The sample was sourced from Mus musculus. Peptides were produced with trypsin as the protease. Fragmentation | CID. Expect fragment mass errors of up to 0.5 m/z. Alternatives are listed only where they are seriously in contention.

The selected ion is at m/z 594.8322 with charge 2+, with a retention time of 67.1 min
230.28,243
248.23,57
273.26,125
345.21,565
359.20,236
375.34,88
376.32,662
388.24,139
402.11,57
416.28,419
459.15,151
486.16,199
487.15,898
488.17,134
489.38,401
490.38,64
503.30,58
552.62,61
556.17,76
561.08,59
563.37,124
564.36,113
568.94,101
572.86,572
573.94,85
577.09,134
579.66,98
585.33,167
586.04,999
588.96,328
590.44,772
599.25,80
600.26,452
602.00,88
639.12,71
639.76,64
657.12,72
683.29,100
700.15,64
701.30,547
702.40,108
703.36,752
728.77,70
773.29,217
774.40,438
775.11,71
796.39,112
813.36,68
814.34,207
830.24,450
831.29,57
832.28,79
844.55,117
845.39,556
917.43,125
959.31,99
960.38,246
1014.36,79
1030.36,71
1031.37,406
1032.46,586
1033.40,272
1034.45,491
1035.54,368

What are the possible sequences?
[TMT6plex]-WSVVESPR (confidence 0.99)

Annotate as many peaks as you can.
| m/z | ion |
|---|---|
| 359.20 | y3 +SPR |
| 773.29 | y7 |
| 416.28 | b1 +[TMT6plex]-W |
| 503.30 | b2 +S |
| 602.00 | b3 +V |
| 701.30 | b4 +V |
| 830.24 | b5 +E |
| 917.43 | b6 +S |
| 1014.36 | b7 +P |
| 683.29 | b4-18 |
| 813.36 | b5-17 |
| 388.24 | a1 |
| 586.04 | precursor-18^2 |
| 702.40 | b4 iso1 |
| 831.29 | b5 iso1 |

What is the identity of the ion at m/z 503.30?
The ion observed at m/z 503.30 is b2. It represents the first 2 residues (WS), charge 1+.

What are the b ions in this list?
b1, b2, b3, b4, b5, b6 and b7.

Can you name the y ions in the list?
y3 and y7.